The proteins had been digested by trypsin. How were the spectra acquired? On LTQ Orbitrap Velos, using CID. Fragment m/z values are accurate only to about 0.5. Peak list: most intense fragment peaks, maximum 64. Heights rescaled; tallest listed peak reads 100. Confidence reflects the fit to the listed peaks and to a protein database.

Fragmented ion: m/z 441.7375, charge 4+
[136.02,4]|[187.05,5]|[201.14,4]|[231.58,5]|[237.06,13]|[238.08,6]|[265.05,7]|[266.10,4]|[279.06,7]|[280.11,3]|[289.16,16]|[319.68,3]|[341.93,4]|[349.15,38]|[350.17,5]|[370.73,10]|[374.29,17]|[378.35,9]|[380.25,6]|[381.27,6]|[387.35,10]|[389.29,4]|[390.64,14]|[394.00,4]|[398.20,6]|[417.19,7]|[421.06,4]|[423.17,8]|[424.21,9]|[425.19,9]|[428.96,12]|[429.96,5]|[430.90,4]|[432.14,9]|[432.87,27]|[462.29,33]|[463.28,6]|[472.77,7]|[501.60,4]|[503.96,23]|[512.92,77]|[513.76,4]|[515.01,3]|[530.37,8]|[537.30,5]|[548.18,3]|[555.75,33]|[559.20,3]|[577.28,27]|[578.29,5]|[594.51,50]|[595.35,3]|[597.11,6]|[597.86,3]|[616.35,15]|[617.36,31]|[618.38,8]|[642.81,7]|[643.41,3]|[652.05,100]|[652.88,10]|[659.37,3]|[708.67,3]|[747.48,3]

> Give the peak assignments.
{"imm(Y)": 136.02, "y(5) 2+": 289.16, "y(3)": 349.15, "y(3) 13C": 350.17, "y(6) 2+": 370.73, "b(6) 2+": 378.35, "y(11) 3+": 423.17, "y(4)": 462.29, "y(4) 13C": 463.28, "b(9)-H2O 2+": 503.96, "b(9) 2+": 512.92, "y(5)": 577.28, "y(5) 13C": 578.29, "b(10) 2+": 594.51, "b(11) 2+": 652.05}

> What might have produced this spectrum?
IRDITRPATYDISDK
Confidence: 99%

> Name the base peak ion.
Ion b(11) 2+ is the peak at m/z 652.05: the first 11 residues (IRDITRPATYD), charge 2+.

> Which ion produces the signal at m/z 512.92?
The identity of the m/z 512.92 peak is b(9) 2+: the first 9 residues (IRDITRPAT), charge 2+.

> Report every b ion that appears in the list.
b6, b9, b10 and b11.